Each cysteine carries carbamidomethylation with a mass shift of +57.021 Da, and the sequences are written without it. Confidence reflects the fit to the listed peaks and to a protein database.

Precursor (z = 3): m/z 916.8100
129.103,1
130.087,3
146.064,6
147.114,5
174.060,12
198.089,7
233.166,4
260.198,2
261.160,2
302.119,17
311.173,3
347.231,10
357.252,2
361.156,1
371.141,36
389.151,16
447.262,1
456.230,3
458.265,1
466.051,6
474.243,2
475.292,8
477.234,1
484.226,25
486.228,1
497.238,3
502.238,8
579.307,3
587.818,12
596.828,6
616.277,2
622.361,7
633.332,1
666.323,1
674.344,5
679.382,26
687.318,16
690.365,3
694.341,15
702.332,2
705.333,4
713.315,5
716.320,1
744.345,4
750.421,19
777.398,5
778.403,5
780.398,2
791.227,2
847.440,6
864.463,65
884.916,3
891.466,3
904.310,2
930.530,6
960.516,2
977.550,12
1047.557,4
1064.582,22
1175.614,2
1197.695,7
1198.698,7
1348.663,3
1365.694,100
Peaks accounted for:
  147.11 y1
  260.20 y2
  347.23 y3
  475.29 y4
  622.36 y5
  679.38 y6
  750.42 y7
  864.46 y8
  977.55 y9
  1064.58 y10
  596.83 y11++
  129.10 y1-H2O
  130.09 y1-NH3
  458.27 y4-NH3
  847.44 y8-NH3
  960.52 y9-NH3
  1047.56 y10-NH3
  1175.61 y11-NH3
  587.82 y11-H2O++
Candidate sequences:
#1 (+43.01)-REIANSNERRRMQSINAGFQSLK - 90%
PTMs: carbamylation on the N-terminus
Mass error: +3.1 ppm
From protein: Transcription factor AP-4 (TFAP4, Q01664)
Organism: Homo sapiens
Precursor neutral mass: 2747.408 Da

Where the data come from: Origin (species): Homo sapiens. enzyme=trypsin. Fragmentation was done with HCD.